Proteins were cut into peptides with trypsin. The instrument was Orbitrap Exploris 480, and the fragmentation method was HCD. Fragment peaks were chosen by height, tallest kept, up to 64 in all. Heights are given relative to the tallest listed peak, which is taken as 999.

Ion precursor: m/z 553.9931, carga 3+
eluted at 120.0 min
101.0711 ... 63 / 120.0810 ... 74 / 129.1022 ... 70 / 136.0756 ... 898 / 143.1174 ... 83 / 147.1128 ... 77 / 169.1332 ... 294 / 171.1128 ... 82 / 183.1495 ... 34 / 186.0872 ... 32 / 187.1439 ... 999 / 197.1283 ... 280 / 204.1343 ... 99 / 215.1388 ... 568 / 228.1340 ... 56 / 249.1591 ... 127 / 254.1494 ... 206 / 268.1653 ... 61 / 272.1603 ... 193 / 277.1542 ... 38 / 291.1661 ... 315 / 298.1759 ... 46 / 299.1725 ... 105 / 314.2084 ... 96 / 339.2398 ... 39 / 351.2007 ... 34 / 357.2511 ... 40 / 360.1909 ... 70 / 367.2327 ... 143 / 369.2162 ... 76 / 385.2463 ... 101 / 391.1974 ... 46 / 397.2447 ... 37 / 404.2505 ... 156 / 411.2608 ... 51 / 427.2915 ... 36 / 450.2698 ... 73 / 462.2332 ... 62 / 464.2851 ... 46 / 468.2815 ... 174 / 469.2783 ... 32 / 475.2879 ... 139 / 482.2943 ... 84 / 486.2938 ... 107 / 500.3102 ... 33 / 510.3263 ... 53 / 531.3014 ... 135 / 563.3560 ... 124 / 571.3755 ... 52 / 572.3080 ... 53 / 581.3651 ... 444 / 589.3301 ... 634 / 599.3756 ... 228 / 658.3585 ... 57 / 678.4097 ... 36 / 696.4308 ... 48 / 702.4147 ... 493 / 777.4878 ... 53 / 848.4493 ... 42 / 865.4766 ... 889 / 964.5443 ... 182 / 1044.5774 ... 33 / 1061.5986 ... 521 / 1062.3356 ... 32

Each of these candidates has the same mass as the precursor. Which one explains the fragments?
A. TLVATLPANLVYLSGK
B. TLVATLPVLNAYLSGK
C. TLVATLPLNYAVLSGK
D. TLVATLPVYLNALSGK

Choice D, TLVATLPVYLNALSGK. Matched b and y ions: 13 for A, 14 for B, 14 for C and 17 for D.

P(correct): 99%
Interpreted peaks: y1-H2O = 129.1022; immonium Y = 136.0756; int VA-CO = 143.1174; y1 = 147.1128; int VA = 171.1128; int NA = 186.0872; a2 = 187.1439; b2-H2O = 197.1283; y2 = 204.1343; b2 = 215.1388; int LN = 228.1340; int YL-CO = 249.1591; int VAT-H2O = 254.1494; int VAT = 272.1603; int YL = 277.1542; y3 = 291.1661; int LNA = 299.1725; b3 = 314.2084; a4 = 357.2511; int PVY = 360.1909; b4-H2O = 367.2327; b4 = 385.2463; int YLN = 391.1974; y4 = 404.2505; int TLPV = 411.2608; int YLNA = 462.2332; b5-H2O = 468.2815; y5 = 475.2879; b5 = 486.2938; y10++ = 531.3014; y6-NH3 = 572.3080; b6-H2O = 581.3651; y6 = 589.3301; b6 = 599.3756; int PVYLNA = 658.3585; b7 = 696.4308; y7 = 702.4147; b8-H2O = 777.4878; y8-NH3 = 848.4493; y8 = 865.4766; y9 = 964.5443; y10-NH3 = 1044.5774; y10 = 1061.5986